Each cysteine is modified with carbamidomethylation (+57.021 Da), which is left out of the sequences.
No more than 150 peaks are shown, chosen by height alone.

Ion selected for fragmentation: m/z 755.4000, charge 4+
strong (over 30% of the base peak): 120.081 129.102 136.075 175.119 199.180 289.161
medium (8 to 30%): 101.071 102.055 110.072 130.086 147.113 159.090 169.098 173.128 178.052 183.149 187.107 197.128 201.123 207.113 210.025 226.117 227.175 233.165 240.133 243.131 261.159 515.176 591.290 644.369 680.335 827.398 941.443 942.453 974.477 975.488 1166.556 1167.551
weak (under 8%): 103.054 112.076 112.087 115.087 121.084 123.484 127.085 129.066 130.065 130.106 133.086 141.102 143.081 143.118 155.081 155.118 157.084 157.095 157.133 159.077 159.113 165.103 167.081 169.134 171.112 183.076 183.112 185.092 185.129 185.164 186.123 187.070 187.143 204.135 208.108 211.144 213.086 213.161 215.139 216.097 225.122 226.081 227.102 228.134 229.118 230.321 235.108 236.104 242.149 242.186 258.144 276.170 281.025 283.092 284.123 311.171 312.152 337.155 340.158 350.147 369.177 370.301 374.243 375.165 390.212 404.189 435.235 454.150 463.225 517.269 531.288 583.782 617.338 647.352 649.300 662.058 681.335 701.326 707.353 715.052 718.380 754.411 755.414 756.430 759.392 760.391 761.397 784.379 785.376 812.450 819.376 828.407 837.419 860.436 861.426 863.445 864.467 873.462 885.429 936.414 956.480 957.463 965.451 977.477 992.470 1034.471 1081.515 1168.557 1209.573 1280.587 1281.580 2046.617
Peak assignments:
y1 +R 175.119
y2 +N 289.161
y3 +D 404.189
y4 +L 517.269
y5 +Y 680.335
y6 +F 827.398
y7 +N 941.443
y9 +PQ 1166.556
y9^2+ 583.782
y10 +N 1280.587
y14^2+ 863.445
b2 +IL 227.175
b3 +F 374.243
b10^2+ 647.352
a2 199.180
int NPQ 340.158
int FKN 390.212
immonium Q 101.071
immonium E 102.055
immonium R-NH3 112.087
immonium F 120.081
immonium Y 136.075
immonium F 13C 121.084
y5 13C 681.335
y6 13C 828.407
y7 13C 942.453
y9 13C 1167.551
y9 13C2 1168.557
y10 13C 1281.580
Suggested sequence: ILFLEKEEKYAVFKNPQNFYLDNR, strong, 90%
Formula: C142H212N34O39 | Error: +1.9 ppm | Intensity explained: 37% | Backbone bonds with an ion: 12 of 23 | Source protein: Amyloid beta A4 precursor protein-binding family B member 1-interacting protein (APBB1IP, Q7Z5R6) | Residues: 255-278 | Organism: Homo sapiens | Measured neutral mass: 3017.571 Da | Order not shown by the fragments: L4-Y10, A11-K14, P16-Q17

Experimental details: The sample material stems from Homo sapiens. Proteolysis was carried out with trypsin. Fragmentation | HCD.